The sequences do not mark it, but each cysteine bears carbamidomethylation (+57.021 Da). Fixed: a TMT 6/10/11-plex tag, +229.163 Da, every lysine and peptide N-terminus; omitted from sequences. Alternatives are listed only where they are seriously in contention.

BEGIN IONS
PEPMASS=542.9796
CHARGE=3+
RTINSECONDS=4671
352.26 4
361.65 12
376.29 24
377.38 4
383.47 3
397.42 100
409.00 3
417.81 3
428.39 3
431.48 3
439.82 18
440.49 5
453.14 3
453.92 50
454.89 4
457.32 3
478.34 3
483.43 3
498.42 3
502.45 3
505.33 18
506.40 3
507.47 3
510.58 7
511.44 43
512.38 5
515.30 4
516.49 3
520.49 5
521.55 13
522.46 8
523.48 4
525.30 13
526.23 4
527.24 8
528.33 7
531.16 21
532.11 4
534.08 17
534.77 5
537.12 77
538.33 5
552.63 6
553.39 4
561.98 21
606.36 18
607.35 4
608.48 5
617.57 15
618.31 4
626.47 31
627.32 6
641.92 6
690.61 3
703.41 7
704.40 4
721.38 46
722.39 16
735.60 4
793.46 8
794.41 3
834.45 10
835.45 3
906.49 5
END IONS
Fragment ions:
| m/z | ion |
|---|---|
| 397.42 | b5++ |
| 537.12 | parent-H2O+++ |
| 453.92 | b6++ |
| 721.38 | y4 |
| 511.44 | b7++ |
| 626.47 | b9++ |
| 376.29 | y1 |
| 561.98 | b8++ |
| 505.33 | y2 |
| 606.36 | y3 |
| 617.57 | b9-H2O++ |
| 361.65 | b4++ or y4++ |
| 834.45 | y5 |
| 793.46 | b5 |
| 703.41 | y4-H2O |
| 906.49 | b6 |
| 607.35 | y3 iso1 |
| 377.38 | y1 iso1 |
| 835.45 | y5 iso1 |
| 794.41 | b5 iso1 |
| 506.40 | y2 iso1 |
Best match: HIQNAIDTEK (0.99)
Theoretical neutral mass: 1625.9143 Da
Intensity explained: 67%
Bond coverage: 5 of 9
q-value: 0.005
From protein: ATP synthase peripheral stalk subunit b, mitochondrial (ATP5PB, P24539)
Cleavage: one end was not made by the enzyme

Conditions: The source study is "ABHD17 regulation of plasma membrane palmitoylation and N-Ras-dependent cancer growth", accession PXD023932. Source species: Homo sapiens. Recorded for this sample: strain: OCI-AML3; material: cells. Proteolysis was carried out with trypsin. The peptide ions were fragmented by CID. Expect fragment mass errors of up to 0.5 m/z.